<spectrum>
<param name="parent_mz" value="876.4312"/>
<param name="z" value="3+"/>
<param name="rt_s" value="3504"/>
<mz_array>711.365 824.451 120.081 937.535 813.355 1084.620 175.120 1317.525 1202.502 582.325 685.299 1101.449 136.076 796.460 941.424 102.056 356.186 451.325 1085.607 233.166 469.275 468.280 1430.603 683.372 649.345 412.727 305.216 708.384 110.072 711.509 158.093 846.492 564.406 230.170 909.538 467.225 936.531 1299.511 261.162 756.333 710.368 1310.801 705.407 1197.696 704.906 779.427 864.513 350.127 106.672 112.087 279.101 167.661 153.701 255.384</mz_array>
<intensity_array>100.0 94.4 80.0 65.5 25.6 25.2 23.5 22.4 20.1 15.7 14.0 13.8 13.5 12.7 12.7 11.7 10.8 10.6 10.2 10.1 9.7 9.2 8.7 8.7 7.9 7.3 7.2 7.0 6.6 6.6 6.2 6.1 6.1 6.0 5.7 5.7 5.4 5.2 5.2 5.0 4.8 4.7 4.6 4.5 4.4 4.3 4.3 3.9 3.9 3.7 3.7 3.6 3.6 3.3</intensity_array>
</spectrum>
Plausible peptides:
* [+304.2071]-YNELLFIIDTC[+57.0215]QGASMYER (0.90)
Monoisotopic mass: 2626.2732 Da
Precursor error: -0.5 ppm
Backbone bonds with an ion: 16 of 18
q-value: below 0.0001
Source protein: GPI-anchor transamidase (Pigk, Q9CXY9)
Organism: Mus musculus
Residues whose order the peaks leave open: S15-M16, Y17-E18
Annotated peaks: 175.120 [y1], 467.225 [y3], 685.299 [y5], 756.333 [y6], 813.355 [y7], 941.424 [y8], 1101.449 [y9], 1202.502 [y10], 1317.525 [y11], 1430.603 [y12], 468.280 [b1], 582.325 [b2], 711.365 [b3], 824.451 [b4], 937.535 [b5], 1084.620 [b6], 1197.696 [b7], 158.093 [y1-NH3], 1299.511 [y11-H2O], 683.372 [a3], 796.460 [a4], 909.538 [a5], 233.166 [internal-LF-CO], 261.162 [internal-LF], 102.056 [imm(E)], 112.087 [imm(R-NH3)], 120.081 [imm(F)], 136.076 [imm(Y)], 305.216 [cleaved tag]

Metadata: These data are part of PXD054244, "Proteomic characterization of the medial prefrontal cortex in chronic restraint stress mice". The sample was taken from Mus musculus. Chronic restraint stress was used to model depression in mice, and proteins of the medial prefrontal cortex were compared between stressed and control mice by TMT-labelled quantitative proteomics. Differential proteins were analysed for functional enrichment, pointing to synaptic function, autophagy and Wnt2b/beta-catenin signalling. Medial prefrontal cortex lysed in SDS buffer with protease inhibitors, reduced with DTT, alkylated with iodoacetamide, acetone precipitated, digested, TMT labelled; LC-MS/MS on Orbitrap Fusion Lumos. Recorded for this sample: material: medial prefrontal cortex. The protein sample was treated with trypsin for digestion. Instrument | Orbitrap Fusion Lumos.